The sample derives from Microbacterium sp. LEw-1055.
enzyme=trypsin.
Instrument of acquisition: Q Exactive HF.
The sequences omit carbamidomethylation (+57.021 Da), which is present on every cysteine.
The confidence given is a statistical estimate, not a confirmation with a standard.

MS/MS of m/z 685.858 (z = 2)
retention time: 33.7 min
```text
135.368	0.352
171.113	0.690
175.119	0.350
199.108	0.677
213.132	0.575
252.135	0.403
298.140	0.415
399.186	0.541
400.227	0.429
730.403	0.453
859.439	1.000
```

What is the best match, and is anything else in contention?
TPAEIEAMKPAGR
Est. probability: 99%
Runners-up: none in contention

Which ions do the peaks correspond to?
859.439: y8
171.113: a2
199.108: b2
399.186: b4
730.403: y7
400.227: y4
298.140: PAE internal
252.135: b3-H2O
175.119: y1